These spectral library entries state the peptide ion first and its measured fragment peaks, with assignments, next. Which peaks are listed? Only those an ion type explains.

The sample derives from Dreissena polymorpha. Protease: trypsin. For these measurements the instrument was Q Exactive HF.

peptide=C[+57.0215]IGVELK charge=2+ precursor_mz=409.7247
m=72.081;h=547 [V immonium],m=84.045;h=83 [E-H2O immonium],m=84.081;h=328 [K-NH3 immonium],m=86.097;h=943 [L/I immonium]
m=102.055;h=94 [E immonium],m=129.102;h=546 [y(1)-H2O+],m=130.086;h=141 [y(1)-NH3+],m=133.043;h=253 [a(1)+]
m=147.113;h=295 [y(1)+],m=157.097;h=207 [int GV],m=246.127;h=1000 [a(2)+],m=260.197;h=311 [y(2)+]
m=274.122;h=91 [b(2)+],m=286.139;h=231 [int GVE],m=371.230;h=160 [y(3)-H2O+],m=389.240;h=79 [y(3)+]
m=545.328;h=405 [y(5)+]
Probability correct: 99%

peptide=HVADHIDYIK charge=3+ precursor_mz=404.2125
m=84.081;h=549 [K-NH3 immonium],m=86.097;h=1000 [L/I immonium],m=110.072;h=585 [H immonium],m=129.102;h=466 [y(1)-H2O+]
m=130.087;h=246 [y(1)-NH3+],m=136.076;h=340 [Y immonium],m=147.113;h=244 [y(1)+],m=209.139;h=133 [a(2)+]
m=237.136;h=127 [b(2)+],m=280.633;h=81 [b(5)++],m=392.181;h=30 [int IDY],m=394.687;h=310 [b(7)++]
m=423.197;h=127 [b(4)+],m=423.257;h=30 [y(3)+],m=532.261;h=31 [a(5)+],m=538.291;h=32 [y(4)+]
m=560.254;h=110 [b(5)+]
Probability correct: 99%